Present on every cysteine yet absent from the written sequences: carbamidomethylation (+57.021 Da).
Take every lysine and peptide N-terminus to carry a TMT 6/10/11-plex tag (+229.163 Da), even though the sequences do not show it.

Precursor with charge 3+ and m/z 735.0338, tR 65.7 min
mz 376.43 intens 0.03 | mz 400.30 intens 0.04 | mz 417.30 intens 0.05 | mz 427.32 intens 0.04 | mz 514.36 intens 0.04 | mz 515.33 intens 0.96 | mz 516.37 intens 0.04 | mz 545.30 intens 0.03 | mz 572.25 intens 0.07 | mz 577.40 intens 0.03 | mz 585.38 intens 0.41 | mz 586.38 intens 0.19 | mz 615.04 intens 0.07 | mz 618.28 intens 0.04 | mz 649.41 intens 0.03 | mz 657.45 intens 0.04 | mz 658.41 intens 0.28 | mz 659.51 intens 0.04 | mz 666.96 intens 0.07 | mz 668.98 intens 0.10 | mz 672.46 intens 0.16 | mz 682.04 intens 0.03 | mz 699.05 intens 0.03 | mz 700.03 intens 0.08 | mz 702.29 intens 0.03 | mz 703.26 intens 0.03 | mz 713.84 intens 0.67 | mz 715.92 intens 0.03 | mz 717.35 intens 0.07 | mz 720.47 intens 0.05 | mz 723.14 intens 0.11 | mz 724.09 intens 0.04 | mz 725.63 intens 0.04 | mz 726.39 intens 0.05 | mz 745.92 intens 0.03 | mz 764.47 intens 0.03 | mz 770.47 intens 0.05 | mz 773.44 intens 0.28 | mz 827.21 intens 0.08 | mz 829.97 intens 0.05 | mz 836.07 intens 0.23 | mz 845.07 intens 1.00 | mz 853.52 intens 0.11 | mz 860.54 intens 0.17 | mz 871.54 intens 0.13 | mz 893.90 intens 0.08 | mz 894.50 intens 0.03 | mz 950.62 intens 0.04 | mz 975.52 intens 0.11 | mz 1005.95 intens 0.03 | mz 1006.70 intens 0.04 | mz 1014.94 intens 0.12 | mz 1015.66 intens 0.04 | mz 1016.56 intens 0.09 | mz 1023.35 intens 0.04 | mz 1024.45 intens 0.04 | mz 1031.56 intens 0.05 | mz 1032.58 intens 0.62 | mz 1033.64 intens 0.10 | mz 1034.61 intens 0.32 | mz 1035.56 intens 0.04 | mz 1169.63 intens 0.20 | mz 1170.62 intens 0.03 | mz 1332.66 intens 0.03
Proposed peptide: GIDPTGTYHGDSDLQLER
Match confidence: 99%
Calculated monoisotopic mass: 2202.0756 Da
Mass error: +1.8 ppm
Intensity explained: 72%
Cleavages seen: 13 of 17
Observed mass: 2202.080 Da
Residues whose order the peaks leave open: G1-D3, P4-T5, L16-E17
Ion assignments:
* 417.30 = y3
* 515.33 = b3
* 516.37 = b3 iso1
* 545.30 = y4
* 585.38 = y10²⁺
* 615.04 = b10²⁺
* 658.41 = y5
* 659.51 = y5 iso1
* 666.96 = y11²⁺
* 672.46 = b11²⁺
* 715.92 = b12²⁺
* 717.35 = y12²⁺
* 745.92 = y13²⁺
* 770.47 = b6
* 773.44 = y6
* 829.97 = b14²⁺
* 836.07 = y15-H2O²⁺
* 845.07 = y15²⁺
* 853.52 = b7-H2O
* 860.54 = y7
* 871.54 = b7
* 975.52 = y8
* 1014.94 = b17²⁺
* 1016.56 = b8-H2O
* 1032.58 = y9
* 1033.64 = y9 iso1
* 1034.61 = b8
* 1035.56 = b8 iso1
* 1169.63 = y10
* 1170.62 = y10 iso1
* 1332.66 = y11

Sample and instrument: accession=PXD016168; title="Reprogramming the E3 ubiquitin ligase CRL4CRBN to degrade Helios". Origin (species): Homo sapiens. Experimental condition: run type: fraction series; strain: Jurkat; material: cells; health: T-cell acute lymphoblastic leukemia cell line; time: 4 hours; tmt channels: vehicle (DMSO) x3, ALV1 1 µM, ALV2 1 µM; fraction: 22. The peptides come from proteins digested with trypsin. Instrument and fragmentation method: Orbitrap Fusion Lumos, CID. Low-resolution MS/MS; allow 0.5 m/z on fragment masses.